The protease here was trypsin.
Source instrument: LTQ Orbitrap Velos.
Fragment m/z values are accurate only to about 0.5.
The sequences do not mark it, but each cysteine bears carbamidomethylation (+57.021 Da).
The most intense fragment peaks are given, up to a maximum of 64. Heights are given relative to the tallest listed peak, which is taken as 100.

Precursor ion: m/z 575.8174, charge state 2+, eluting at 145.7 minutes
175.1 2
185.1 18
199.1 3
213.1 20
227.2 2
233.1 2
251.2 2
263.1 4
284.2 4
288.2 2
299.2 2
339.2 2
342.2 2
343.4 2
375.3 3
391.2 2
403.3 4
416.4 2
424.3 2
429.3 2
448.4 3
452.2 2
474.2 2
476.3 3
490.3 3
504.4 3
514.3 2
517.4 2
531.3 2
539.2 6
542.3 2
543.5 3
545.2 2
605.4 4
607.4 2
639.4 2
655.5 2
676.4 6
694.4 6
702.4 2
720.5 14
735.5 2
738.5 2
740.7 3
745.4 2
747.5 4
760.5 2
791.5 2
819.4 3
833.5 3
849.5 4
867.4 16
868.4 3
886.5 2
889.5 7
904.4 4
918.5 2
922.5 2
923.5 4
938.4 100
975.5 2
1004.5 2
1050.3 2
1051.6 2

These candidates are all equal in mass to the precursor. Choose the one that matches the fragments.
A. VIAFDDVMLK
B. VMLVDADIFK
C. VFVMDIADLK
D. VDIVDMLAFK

Selected: A, VIAFDDVMLK.

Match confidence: high
Peak assignments: 185.1 = a(2), 213.1 = b(2), 284.2 = b(3), 403.3 = a(4), 490.3 = y(4), 605.4 = y(5), 720.5 = y(6), 849.5 = y(7)-H2O, 867.4 = y(7), 868.4 = y(7) M+1, 938.4 = y(8), 1004.5 = b(9), 1051.6 = y(9)